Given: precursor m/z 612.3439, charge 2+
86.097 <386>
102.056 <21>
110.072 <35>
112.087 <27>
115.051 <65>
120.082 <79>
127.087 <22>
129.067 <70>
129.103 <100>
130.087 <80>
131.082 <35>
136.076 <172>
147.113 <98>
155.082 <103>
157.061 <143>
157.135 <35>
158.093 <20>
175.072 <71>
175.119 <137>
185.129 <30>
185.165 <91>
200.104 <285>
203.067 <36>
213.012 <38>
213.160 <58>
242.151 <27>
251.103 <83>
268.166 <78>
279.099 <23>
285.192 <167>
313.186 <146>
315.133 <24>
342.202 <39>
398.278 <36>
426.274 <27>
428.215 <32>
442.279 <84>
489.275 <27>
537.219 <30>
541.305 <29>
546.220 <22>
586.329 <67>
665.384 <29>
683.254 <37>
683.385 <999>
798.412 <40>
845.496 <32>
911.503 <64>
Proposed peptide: AGALLDPPGVTGR - 0.99
Intensity explained: 64%
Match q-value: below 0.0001
Order not shown by the fragments: A1-G2, G9-G12
Ion assignments:
- y1, 175.119
- y5, 489.275
- y6, 586.329
- y7, 683.385
- y7²⁺, 342.202
- y8, 798.412
- y9, 911.503
- b2, 129.067
- b3, 200.104
- b4, 313.186
- b5, 426.274
- b6, 541.305
- y1-NH3, 158.093
- y7-H2O, 665.384
- a4, 285.192
- a5, 398.278
- internal-PG-CO, 127.087
- internal-PG, 155.082
- internal-AL-CO, 157.135
- internal-AL, 185.129
- internal-GAL, 242.151
- immonium L/I, 86.097
- immonium R-NH3, 112.087

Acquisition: The sample comes from Microbacterium sp. The sample: strain: HG3. enzyme=trypsin. The instrument in this experiment was Q Exactive HF.